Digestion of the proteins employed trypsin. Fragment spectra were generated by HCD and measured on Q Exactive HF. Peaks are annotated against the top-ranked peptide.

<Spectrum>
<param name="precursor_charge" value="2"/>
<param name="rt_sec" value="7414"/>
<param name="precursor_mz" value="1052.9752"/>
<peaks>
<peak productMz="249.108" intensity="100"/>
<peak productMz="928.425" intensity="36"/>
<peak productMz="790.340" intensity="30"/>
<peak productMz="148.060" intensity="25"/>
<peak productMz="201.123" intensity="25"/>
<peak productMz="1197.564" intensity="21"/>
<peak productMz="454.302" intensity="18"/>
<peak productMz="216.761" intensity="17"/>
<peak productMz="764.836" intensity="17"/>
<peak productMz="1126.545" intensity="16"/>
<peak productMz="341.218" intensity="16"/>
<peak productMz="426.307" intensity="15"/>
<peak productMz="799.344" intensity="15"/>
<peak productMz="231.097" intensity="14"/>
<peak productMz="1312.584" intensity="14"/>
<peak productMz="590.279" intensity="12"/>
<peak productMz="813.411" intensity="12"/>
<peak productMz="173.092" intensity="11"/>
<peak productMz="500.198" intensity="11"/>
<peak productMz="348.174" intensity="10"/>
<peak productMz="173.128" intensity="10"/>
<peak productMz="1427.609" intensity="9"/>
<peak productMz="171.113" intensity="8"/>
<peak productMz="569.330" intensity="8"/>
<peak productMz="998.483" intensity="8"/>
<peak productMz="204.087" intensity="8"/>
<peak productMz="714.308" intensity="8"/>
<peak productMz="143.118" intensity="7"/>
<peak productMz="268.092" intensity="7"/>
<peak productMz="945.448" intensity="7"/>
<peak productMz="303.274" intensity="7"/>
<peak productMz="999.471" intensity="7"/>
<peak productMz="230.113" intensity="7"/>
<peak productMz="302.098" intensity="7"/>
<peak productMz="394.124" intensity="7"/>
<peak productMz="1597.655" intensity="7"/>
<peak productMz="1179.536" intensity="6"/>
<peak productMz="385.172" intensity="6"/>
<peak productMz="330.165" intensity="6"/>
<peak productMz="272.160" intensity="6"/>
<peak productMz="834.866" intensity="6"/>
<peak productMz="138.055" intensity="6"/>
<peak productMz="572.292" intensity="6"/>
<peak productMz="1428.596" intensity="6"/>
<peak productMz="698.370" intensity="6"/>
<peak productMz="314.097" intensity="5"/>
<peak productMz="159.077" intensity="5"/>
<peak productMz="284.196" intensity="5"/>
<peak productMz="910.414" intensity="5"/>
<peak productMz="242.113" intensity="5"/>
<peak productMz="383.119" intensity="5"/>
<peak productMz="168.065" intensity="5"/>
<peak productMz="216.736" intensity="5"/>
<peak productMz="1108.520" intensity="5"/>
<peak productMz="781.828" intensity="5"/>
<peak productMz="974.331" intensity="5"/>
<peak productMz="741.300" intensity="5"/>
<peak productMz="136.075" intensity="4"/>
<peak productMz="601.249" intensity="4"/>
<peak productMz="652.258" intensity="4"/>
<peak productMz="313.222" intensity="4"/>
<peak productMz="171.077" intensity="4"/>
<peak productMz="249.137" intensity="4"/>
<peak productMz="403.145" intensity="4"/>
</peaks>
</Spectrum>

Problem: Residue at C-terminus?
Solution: E, glutamate.

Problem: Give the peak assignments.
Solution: {"148.06": "y1", "249.11": "y2", "348.17": "y3", "171.11": "b2", "284.20": "b3", "341.22": "b4", "454.30": "b5", "569.33": "b6", "698.37": "b7", "928.43": "b9", "1197.56": "b12", "1312.58": "b13", "1427.61": "b14", "231.10": "y2-18", "330.17": "y3-18", "910.41": "b9-18", "1108.52": "b11-18", "143.12": "a2", "313.22": "a4", "426.31": "a5", "159.08": "int SA", "173.09": "int TA", "173.13": "int VT-28", "201.12": "int VT", "230.11": "int SAA", "272.16": "int AVT", "302.10": "int ADD", "385.17": "int DPTA", "403.15": "int TADD", "500.20": "int PTADD", "601.25": "int PTADDT"}

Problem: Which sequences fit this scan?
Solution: LGLGIDEDDPTADDTSAAVTE, probability 0.99

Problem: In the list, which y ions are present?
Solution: y1, y2 and y3.

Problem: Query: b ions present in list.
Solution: b2, b3, b4, b5, b6, b7, b9, b12, b13 and b14.

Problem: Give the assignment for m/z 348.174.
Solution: The peak at m/z 348.174 is y3: the last 3 residues (VTE), charge 1+.

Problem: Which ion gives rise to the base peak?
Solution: The annotation at m/z 249.108 is y2, which stands for the last 2 residues (TE), charge 1+.